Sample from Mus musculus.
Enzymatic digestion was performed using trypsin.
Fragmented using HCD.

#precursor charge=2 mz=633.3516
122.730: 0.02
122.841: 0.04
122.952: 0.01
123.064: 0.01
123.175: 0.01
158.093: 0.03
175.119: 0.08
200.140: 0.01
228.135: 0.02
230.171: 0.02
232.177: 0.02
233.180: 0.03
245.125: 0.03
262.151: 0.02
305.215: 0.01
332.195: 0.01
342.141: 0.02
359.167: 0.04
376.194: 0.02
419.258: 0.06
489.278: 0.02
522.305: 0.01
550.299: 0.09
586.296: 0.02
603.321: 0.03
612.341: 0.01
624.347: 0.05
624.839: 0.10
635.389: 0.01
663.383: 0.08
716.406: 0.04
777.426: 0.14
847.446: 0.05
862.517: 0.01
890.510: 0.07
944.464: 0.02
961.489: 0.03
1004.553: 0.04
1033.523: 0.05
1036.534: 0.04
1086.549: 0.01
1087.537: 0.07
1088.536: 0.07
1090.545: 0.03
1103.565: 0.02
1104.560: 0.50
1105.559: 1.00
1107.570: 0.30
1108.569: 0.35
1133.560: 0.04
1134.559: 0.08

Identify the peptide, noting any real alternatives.
  (tmtpro)-NMININSR	confident, 99%

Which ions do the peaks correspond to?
{"175.119": "y1 +R", "262.151": "y2 +S", "376.194": "y3 +N", "489.278": "y4 +I", "603.321": "y5 +N", "716.406": "y6 +I", "847.446": "y7 +M", "419.258": "b1 +(tmtpro)-N", "550.299": "b2 +M", "663.383": "b3 +I", "777.426": "b4 +N", "890.510": "b5 +I", "1004.553": "b6 +N", "158.093": "y1-NH3", "245.125": "y2-NH3", "359.167": "y3-NH3", "586.296": "y5-NH3", "522.305": "a2", "635.389": "a3", "862.517": "a5", "624.347": "prec-H2O²⁺", "624.839": "prec-NH3²⁺", "305.215": "tag ion"}

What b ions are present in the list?
b1, b2, b3, b4, b5 and b6.

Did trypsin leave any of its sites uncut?
Missed sites: 0.

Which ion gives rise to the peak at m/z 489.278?
The m/z 489.278 peak is y4, meaning the last 4 residues (INSR), charge 1+.